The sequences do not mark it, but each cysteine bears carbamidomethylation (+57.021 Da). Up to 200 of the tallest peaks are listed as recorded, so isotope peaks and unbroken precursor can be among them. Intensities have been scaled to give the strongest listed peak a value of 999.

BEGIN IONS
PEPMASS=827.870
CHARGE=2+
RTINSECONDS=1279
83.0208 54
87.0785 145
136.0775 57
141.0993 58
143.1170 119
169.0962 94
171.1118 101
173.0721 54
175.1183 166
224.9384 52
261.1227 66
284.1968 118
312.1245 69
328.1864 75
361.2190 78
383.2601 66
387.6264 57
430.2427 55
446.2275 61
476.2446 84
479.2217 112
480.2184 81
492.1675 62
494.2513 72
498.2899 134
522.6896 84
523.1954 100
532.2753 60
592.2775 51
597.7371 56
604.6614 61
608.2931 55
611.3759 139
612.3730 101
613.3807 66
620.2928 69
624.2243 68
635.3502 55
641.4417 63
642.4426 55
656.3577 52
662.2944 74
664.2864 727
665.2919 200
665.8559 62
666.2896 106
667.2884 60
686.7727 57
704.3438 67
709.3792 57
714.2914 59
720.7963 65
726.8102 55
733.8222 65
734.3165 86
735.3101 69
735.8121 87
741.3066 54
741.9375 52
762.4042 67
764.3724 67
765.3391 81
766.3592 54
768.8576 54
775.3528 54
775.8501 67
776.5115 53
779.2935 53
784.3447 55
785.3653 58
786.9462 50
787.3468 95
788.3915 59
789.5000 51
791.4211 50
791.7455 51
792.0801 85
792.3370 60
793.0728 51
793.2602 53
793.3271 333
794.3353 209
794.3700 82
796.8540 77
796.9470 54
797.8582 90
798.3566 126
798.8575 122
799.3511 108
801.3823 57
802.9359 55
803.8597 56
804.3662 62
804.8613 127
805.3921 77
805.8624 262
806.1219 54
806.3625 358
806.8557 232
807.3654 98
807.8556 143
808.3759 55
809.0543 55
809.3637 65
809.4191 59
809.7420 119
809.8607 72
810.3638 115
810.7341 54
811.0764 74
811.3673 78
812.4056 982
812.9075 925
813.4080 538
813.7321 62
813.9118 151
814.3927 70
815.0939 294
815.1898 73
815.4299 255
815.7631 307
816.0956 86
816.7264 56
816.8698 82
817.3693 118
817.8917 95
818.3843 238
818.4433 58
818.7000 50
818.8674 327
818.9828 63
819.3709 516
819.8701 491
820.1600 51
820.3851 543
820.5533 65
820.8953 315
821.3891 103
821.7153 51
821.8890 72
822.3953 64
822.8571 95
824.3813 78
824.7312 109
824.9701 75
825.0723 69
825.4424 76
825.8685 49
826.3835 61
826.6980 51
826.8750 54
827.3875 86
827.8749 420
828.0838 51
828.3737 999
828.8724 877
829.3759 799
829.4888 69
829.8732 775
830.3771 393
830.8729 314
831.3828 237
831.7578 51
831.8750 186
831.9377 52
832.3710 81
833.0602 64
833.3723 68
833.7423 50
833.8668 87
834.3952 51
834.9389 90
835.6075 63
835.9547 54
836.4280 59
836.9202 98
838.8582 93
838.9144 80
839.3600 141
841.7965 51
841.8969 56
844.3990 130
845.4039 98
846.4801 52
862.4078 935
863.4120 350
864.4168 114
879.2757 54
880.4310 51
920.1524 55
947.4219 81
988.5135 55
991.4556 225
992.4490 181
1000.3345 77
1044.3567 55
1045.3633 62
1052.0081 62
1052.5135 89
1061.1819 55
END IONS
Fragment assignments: y1+ +R (175.1183) | y3+ +SV (361.2190) | y4+ +D (476.2446) | y8+ (862.4078) | y9+ +E(+52.91) (1044.3567) | y9++ (522.6896) | y14++ (792.3370) | b2+ +AV (171.1118) | b3+ +L (284.1968) | b4+ +V (383.2601) | b5+ +D (498.2899) | b6+ +L (611.3759) | b7+ +E(+52.91) (793.3271) | y8-H2O+ (844.3990) | a2+ (143.1170) | precursor-H2O++ (818.8674) | int LVD (328.1864) | y9++ M+1 (523.1954) | b7+ M+1 (794.3353) | precursor-H2O++ M+1 (819.3709) | precursor-H2O++ M+2 (819.8701) | y8-H2O+ M+1 (845.4039) | y8+ M+1 (863.4120) | y8+ M+2 (864.4168) | y9+ M+1 (1045.3633)
Suggested sequence: AVLVDLEPGTMDSVR with an iron(III) ion in place of three protons (+52.911 Da); the site is not settled
Confidence: high
Observed mass: 1653.725 Da

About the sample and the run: The analysed material came from Equus caballus. Conditions of this sample: material: spermatozoa; method: UHPLC-Q-TOF MS/MS, positive mode. Cleavage enzyme: trypsin. The fragmentation method was CID.